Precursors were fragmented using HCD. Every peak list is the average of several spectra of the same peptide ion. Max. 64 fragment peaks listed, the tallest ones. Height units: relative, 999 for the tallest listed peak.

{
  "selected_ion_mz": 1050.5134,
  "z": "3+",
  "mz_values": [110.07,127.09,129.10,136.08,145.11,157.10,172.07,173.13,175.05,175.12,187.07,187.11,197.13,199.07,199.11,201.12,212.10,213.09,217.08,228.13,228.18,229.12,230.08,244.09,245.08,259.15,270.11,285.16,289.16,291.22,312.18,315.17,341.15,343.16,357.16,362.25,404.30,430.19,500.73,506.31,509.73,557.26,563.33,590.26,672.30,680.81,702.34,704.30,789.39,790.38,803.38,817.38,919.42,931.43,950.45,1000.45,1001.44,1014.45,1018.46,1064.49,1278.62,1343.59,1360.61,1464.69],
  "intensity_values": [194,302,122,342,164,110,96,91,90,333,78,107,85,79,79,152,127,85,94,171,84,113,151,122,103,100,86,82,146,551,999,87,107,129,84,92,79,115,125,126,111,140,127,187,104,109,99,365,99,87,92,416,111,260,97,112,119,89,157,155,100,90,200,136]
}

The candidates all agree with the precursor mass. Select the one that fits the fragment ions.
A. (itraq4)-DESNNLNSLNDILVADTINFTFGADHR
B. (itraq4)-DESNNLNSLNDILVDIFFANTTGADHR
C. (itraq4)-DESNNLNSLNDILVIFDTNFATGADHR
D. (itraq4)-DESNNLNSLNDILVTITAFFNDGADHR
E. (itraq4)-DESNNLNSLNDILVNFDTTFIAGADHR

(A)
The b and y ions that match come to 14 for A, 9 for B, 9 for C, 9 for D and 9 for E.

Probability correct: 99%
Fragment ions: {"immonium H": 110.07, "whole tag": 145.11, "internal SL-CO": 173.13, "y1": 175.12, "internal AD": 187.07, "internal ES-H2O": 199.07, "internal SL": 201.12, "internal ES": 217.08, "internal NL": 228.13, "internal DI": 229.12, "internal ND": 230.08, "internal GAD": 244.09, "y2": 312.18, "internal LNS": 315.17, "y6-NH3^2": 343.16, "internal SLND": 430.19, "b4": 590.26, "y6": 702.34, "b5": 704.30, "a6": 789.39, "y7": 803.38, "b6": 817.38, "b7": 931.43, "y8": 950.45, "b8-H2O": 1000.45, "b8-NH3": 1001.44, "b8": 1018.46, "y9": 1064.49, "y11": 1278.62, "b11-NH3": 1343.59, "b11": 1360.61, "y13": 1464.69}